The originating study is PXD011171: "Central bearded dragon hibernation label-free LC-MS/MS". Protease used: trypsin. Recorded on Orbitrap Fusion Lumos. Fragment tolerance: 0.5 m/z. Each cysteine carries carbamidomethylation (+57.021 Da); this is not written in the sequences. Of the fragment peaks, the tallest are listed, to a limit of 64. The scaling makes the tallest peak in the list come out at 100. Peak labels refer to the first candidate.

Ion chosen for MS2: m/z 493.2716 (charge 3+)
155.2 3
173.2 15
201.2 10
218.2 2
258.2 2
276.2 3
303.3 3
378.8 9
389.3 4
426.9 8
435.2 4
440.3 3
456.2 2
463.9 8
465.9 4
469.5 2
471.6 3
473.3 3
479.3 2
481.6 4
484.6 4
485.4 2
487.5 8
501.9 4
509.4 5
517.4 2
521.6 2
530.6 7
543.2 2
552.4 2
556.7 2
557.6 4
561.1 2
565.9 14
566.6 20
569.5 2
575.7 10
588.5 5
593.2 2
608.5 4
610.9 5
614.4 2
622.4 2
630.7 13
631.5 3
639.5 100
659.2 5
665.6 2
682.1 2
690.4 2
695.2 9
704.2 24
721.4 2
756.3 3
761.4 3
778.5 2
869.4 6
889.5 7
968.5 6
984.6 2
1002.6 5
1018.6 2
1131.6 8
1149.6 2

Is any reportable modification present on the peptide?
No, nothing to report.

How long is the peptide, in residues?
Its length is 13 residues.

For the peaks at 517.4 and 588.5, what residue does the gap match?
They sit 71.1 apart, and that matches alanine (A) (residue mass 71.0).

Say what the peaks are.
276.2 y2; 389.3 y3; 517.4 y4; 588.5 y5; 465.9 y8^2; 530.6 y9^2; 565.9 y10^2; 639.5 y11^2; 704.2 y12^2; 201.2 b2; 258.2 y2-H2O; 378.8 y7-H2O^2; 630.7 y11-H2O^2; 695.2 y12-H2O^2; 463.9 y12-H2O^3; 173.2 a2; 487.5 precursor-H2O^3

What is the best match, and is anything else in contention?
AEFAERSVAKLEK, confident

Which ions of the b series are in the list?
b2.

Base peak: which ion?
Peak m/z 639.5 -> y11^2: the last 11 residues (FAERSVAKLEK), charge 2+.

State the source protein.
Tropomyosin beta chain isoform X1 (TPM2, A0ABM5FUY5), residues 239 to 251; the same sequence is also encoded elsewhere (other genes: 1).